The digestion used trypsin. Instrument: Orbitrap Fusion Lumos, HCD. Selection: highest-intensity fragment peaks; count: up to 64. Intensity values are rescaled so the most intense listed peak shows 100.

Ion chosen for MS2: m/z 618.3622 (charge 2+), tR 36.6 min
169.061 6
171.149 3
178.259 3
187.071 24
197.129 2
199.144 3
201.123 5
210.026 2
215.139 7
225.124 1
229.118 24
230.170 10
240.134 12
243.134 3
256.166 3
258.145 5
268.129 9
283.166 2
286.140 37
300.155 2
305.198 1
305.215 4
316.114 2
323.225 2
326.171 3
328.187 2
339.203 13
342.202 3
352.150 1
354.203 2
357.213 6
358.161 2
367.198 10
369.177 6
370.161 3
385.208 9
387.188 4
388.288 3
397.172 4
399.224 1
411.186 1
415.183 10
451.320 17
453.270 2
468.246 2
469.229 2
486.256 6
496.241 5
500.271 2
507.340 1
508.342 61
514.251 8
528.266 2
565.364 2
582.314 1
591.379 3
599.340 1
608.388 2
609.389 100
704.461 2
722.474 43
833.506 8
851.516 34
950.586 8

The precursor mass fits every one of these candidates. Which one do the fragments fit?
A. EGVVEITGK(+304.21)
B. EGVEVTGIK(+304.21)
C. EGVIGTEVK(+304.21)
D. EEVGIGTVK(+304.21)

Candidate A. b and y ions matched to peaks: 10 for A, 7 for B, 5 for C and 4 for D.

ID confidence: 99%
Ion assignments:
ion	m/z
y1	451.320
y2	508.342
y3	609.389
y4	722.474
y5	851.516
y6	950.586
b2	187.071
b3	286.140
b4	385.208
b5	514.251
y3-H2O	591.379
y4-H2O	704.461
y5-H2O	833.506
b2-H2O	169.061
b3-H2O	268.129
b4-H2O	367.198
b5-H2O	496.241
a3	258.145
a4	357.213
a5	486.256
VV-CO internal	171.149
IT-H2O internal	197.129
VV internal	199.144
VE-CO internal	201.123
IT internal	215.139
EI-H2O internal	225.124
VE internal	229.118
EI internal	243.134
GVV internal	256.166
VVE internal	328.187
VEI internal	342.202
intact tag	305.215